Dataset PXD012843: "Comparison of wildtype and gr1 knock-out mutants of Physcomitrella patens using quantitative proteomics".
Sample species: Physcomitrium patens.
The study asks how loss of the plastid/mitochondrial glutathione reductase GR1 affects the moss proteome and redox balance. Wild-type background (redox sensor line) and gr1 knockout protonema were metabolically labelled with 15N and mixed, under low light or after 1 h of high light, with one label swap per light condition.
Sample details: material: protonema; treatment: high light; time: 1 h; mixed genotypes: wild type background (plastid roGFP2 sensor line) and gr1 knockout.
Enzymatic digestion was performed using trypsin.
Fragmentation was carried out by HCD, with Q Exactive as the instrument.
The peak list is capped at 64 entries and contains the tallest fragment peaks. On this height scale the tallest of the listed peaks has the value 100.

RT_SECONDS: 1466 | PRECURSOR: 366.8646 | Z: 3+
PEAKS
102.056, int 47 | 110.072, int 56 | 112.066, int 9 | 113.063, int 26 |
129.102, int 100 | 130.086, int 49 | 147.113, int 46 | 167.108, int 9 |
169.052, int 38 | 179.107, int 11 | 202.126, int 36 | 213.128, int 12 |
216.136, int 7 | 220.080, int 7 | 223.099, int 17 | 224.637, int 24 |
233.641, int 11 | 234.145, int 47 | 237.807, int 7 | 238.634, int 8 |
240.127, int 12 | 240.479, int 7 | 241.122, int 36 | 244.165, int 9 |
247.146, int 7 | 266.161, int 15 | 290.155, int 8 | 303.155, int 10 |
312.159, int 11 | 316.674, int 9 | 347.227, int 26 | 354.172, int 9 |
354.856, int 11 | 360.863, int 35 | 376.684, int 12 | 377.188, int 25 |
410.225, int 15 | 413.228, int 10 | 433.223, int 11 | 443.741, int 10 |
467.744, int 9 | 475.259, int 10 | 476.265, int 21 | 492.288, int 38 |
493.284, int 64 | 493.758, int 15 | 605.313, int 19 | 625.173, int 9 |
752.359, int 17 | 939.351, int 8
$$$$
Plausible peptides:
1. HKVEEELSK | 0.99
Mods: none
Formula: C47H79N13O17
Theoretical neutral mass: 1097.5717 Da
Mass error: +0.3 ppm
Bonds covered: 6 of 8
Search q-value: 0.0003
Order taken from the database: H1-K2, V3-E4
Marked peaks: 129.102 = y1-H2O; 110.072 = immonium H; 130.086 = y1-NH3; 102.056 = immonium E; 234.145 = y2; 147.113 = y1; 360.863 = prec-H2O+++; 347.227 = y3; 476.265 = y4; 605.313 = y5; 752.359 = b6; 266.161 = b2; 376.684 = b6++; 312.159 = b5++; 433.223 = b7++; 303.155 = y5++; 467.744 = b8-H2O++; 238.634 = b4-H2O++; 216.136 = y2-H2O